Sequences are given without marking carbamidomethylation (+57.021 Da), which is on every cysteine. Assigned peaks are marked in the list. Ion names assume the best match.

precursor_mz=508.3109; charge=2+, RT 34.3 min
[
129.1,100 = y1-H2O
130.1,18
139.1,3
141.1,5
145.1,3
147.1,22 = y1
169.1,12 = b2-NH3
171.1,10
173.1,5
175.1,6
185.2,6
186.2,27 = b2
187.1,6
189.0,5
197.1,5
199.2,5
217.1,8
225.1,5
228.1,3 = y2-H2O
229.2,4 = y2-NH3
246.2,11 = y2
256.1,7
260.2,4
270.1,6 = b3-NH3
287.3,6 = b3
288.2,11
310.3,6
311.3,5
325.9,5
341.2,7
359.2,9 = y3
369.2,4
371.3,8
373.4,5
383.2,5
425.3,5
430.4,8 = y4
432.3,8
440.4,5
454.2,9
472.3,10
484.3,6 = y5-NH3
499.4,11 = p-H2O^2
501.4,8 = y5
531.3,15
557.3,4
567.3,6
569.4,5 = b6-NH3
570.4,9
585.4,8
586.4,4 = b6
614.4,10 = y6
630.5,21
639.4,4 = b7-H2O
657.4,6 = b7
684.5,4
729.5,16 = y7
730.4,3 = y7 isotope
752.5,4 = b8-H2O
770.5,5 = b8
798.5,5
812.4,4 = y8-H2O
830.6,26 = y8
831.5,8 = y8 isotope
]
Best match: GKTDLAALVK (confident, 99%)
Mods: none
Chemical formula: C45H82N12O14
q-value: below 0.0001
Precursor neutral mass: 1014.607 Da
Order not fixed by the main ion series: G1-K2

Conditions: The sample was obtained from Mycolicibacterium smegmatis. Experimental condition: material: whole cells; medium: Middlebrook 7H9; time: mid-exponential phase (OD600 0.8); genotype: wild type. The proteins underwent trypsin digestion. The spectra were recorded on Orbitrap Fusion. Fragment masses are of low resolution, good to about 0.5 m/z.